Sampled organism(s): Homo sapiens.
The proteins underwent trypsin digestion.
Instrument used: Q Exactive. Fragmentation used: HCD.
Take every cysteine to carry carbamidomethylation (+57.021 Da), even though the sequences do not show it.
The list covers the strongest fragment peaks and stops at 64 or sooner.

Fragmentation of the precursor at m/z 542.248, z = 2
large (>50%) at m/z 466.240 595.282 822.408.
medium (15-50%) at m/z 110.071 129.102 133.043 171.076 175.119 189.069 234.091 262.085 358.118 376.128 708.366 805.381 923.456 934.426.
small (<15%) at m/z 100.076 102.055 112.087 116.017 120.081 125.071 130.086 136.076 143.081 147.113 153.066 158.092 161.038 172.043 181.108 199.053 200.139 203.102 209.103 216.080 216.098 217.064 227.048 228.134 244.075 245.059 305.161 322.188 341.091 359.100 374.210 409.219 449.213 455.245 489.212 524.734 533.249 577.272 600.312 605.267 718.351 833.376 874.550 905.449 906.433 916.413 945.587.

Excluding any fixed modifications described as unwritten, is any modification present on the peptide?
No modifications to list.

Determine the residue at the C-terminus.
Arginine, R.

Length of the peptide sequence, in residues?
9 residues long.

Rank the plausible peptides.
{"CTNLEGSFR": "99%"}

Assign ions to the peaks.
m/z 102.055: immonium E
m/z 112.087: immonium R-NH3
m/z 120.081: immonium F
m/z 133.043: a1+
m/z 158.092: y1-NH3+
m/z 175.119: y1+
m/z 200.139: int(NL-CO)
m/z 216.098: int(TN)
m/z 228.134: int(NL)
m/z 234.091: a2+
m/z 244.075: b2-H2O+
m/z 262.085: b2+
m/z 305.161: y2-NH3+
m/z 322.188: y2+
m/z 358.118: b3-H2O+
m/z 359.100: b3-NH3+
m/z 376.128: b3+
m/z 409.219: y3+
m/z 449.213: y4-NH3+
m/z 466.240: y4+
m/z 489.212: b4+
m/z 577.272: y5-H2O+
m/z 595.282: y5+
m/z 708.366: y6+
m/z 805.381: y7-NH3+
m/z 822.408: y7+
m/z 905.449: y8-H2O+
m/z 906.433: y8-NH3+
m/z 923.456: y8+